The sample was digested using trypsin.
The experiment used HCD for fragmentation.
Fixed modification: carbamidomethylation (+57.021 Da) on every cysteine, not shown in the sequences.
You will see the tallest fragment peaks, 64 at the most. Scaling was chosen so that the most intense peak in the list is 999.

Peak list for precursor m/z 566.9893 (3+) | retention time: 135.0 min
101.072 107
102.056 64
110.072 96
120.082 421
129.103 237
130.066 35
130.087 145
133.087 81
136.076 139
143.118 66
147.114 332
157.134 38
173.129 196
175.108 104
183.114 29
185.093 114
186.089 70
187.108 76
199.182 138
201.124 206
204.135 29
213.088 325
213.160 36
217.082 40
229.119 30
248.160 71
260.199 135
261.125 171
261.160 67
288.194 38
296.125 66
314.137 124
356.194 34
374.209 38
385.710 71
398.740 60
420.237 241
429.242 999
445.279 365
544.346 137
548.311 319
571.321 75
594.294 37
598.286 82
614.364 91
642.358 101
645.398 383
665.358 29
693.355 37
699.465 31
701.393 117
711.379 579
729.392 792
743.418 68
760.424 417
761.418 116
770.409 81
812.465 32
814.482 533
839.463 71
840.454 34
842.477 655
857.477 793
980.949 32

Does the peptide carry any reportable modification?
The answer is no.

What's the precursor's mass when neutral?
1697.946 Da, where the mass equals 3 times (m/z − 1.00728).

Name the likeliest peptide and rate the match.
1. DVRLSASLPDTVGQLK, probability 99%

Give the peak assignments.
- y1, 147.114
- y2, 260.199
- y4, 445.279
- y5, 544.346
- y6, 645.398
- y7, 760.424
- y8, 857.477
- y8^2, 429.242
- b5, 571.321
- b6, 642.358
- b7, 729.392
- b8, 842.477
- y1-18, 129.103
- y1-17, 130.087
- y8-18, 839.463
- y8-17, 840.454
- y8-18^2, 420.237
- b7-18, 711.379
- b7-18^2, 356.194
- a2, 187.108
- a6, 614.364
- a7, 701.393
- a8, 814.482
- int LS-28, 173.129
- int LS-18, 183.114
- int PD-28, 185.093
- int GQ, 186.089
- int LS, 201.124
- int PD, 213.088
- int DT, 217.082
- int PDT-18, 296.125
- int PDT, 314.137
- int PDTVGQ, 598.286
- immonium Q, 101.072